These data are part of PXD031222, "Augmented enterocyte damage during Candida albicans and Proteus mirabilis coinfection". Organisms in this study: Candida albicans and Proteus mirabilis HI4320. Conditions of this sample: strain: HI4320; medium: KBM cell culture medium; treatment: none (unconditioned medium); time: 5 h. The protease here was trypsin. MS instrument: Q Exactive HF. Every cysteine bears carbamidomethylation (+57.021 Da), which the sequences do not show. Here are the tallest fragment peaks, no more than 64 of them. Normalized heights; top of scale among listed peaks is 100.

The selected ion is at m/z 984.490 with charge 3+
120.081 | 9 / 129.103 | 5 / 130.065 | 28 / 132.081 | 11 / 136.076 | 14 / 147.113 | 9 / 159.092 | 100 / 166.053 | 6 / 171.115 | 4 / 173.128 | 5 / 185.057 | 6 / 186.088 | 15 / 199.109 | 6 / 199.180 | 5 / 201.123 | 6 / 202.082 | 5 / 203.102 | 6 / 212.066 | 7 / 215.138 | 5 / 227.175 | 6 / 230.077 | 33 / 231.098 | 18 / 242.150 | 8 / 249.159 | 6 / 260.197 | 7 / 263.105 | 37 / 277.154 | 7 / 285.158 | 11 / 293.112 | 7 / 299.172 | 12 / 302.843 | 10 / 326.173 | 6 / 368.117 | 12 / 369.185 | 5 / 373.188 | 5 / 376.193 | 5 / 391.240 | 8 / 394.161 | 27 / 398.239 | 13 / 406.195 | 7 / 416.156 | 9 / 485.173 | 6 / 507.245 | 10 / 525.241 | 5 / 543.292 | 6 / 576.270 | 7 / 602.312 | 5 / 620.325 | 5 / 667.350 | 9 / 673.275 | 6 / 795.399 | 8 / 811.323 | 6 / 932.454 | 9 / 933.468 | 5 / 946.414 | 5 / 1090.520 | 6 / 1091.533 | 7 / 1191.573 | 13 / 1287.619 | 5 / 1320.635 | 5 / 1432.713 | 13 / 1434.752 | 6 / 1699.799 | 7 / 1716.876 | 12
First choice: DNWSLTEYLIGQVLQTSAHQFEMLK
Probability correct: 99%
Modified residues: none
Elemental formula: C133H203N33O41S
Intensity explained: 68%
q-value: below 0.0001
Protein: Probable malate:quinone oxidoreductase (mqo, B4F088)
Residues: 355-379
Organism: Proteus mirabilis
Residues whose order the peaks leave open: D1-N2, S4-I10, G11-V13, L14-Q15, S17-A18, F21-E22
Fragment matches:
120.081  immonium F
129.103  y1-H2O
136.076  immonium Y
147.113  y1
159.092  immonium W
173.128  SL-CO internal
186.088  GQ internal
199.180  LI-CO internal
201.123  SL internal
202.082  a2
203.102  TE-CO internal
212.066  b2-H2O
215.138  LT internal
227.175  LI internal
230.077  b2
231.098  TE internal
242.150  LQ internal
249.159  YL-CO internal
260.197  y2
277.154  YL internal
285.158  GQV internal
293.112  EY internal
299.172  IGQ internal
391.240  y3
394.161  TEY internal
398.239  IGQV internal
406.195  EYL internal
416.156  b3
485.173  b4-H2O
507.245  LTEY internal
667.350  y5
795.399  y6
932.454  y7
1090.520  y9
1091.533  y9 isotope
1191.573  y10
1432.713  y12
1716.876  y15